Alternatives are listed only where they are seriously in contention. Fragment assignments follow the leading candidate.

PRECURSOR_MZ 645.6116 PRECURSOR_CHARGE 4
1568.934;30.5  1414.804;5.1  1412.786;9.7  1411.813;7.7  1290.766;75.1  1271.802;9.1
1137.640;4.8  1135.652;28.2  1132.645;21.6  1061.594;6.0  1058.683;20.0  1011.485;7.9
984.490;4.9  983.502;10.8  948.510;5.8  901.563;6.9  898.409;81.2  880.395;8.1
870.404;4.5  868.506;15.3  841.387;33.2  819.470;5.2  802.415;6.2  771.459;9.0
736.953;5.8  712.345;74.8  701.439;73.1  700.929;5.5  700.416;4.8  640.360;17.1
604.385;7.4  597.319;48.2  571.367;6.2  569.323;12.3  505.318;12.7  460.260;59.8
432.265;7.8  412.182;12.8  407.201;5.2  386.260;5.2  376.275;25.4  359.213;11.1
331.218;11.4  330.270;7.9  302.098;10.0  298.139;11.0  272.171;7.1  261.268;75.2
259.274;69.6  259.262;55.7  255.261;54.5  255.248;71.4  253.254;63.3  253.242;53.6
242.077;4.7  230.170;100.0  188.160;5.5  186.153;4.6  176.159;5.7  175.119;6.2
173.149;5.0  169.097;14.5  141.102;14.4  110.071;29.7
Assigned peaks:
- y1 +K(tmt), 376.275
- y2 +E, 505.318
- y3 +V, 604.385
- y4 +P, 701.439
- y7 +NVK(tmt), 1271.802
- y8++ +E, 700.929
- y10 +PA, 1568.934
- b1 +(tmt)-T, 331.218
- b2 +E, 460.260
- b3 +H, 597.319
- b4 +D, 712.345
- b5 +E, 841.387
- b6 +G, 898.409
- b7 +L, 1011.485
- b6-H2O, 880.395
- a2, 432.265
- a3, 569.323
- a7, 983.502
- int(PAE), 298.139
- int(DEG), 302.098
- int(PAEN), 412.182
- int(ENVK(tmt)), 700.416
- int(PAENVK(tmt)), 868.506
- Imm-H, 110.071
- whole tag, 230.170
Candidates:
#1 (tmt)-TEHDEGLPAENVK(tmt)PVEK(tmt), 99%
Mods: a TMT 6/10/11-plex tag on the N-terminus, a TMT 6/10/11-plex tag on K13 and a TMT 6/10/11-plex tag on K17
Monoisotopic mass: 2578.4211 Da
Mass error: -1.5 ppm
Explained intensity: 47%
Neutral mass: 2578.417 Da

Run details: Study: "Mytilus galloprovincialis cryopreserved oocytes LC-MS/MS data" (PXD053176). Sample source (organism): Mytilus galloprovincialis. The sample: material: oocytes; multiplexed conditions: seawater control, DMSO 1.5 M, ethylene glycol 1.5 M, each cryoprotectant with flash freezing or monitored slow freezing; fraction: 3. Proteins were digested with trypsin. Note that the instrument was LTQ Orbitrap Elite.